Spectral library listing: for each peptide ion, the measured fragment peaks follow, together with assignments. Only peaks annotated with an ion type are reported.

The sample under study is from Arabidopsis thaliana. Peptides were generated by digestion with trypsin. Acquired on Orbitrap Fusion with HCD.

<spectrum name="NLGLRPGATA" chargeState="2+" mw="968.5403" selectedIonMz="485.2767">
<mzs>86.096 87.055 90.055 191.102 200.139 228.134 327.214 416.212 554.341 572.319 685.404 742.420 779.455</mzs>
<intensities>0.298 0.042 0.042 0.073 0.768 0.141 0.068 0.096 0.053 0.087 0.073 1.000 0.070</intensities>
<ion>"imm L/I" "a1" "y1" "y2" "a2" "b2" "GLR internal" "y5" "b5" "y6" "y7" "y8" "b8"</ion>
</spectrum>
Confidence: 99%

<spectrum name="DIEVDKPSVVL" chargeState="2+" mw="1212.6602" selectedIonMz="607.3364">
<mzs>86.096 132.101 201.123 211.109 229.118 231.171 244.129 266.149 284.161 358.162 383.230 412.256 457.231 514.325 642.418 700.352 757.452 856.519 866.426 884.447 965.497 967.545 983.508 985.561 1082.574</mzs>
<intensities>0.169 0.127 1.000 0.024 0.331 0.145 0.068 0.027 0.073 0.249 0.106 0.055 0.056 0.131 0.049 0.040 0.147 0.136 0.053 0.059 0.075 0.060 0.205 0.133 0.047</intensities>
<ion>"imm L/I" "y1" "a2" "b2-H2O" "b2" "y2" "DK internal" "PSV-H2O internal" "PSV internal" "b3" "PSVV internal" "KPSV internal" "b4" "y5" "y6" "b6" "y7" "y8" "b8-H2O" "b8" "b9-H2O" "y9-H2O" "b9" "y9" "b10"</ion>
</spectrum>
Confidence: 99%

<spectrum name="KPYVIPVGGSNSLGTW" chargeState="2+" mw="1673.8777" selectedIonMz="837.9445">
<mzs>159.092 205.097 226.155 261.125 306.146 345.156 360.193 488.287 573.375 600.327 601.372 797.490 1056.527 1199.636 1312.731</mzs>
<intensities>0.208 0.683 0.254 0.142 0.357 0.347 0.329 0.301 0.168 0.191 1.000 0.177 0.167 0.191 0.250</intensities>
<ion>"imm W" "y1" "b2" "PY internal" "y2" "y3-H2O" "PYV internal" "b4" "a5" "b12^2+" "b5" "b7" "y11-H2O" "b12" "b13"</ion>
</spectrum>
Confidence: 99%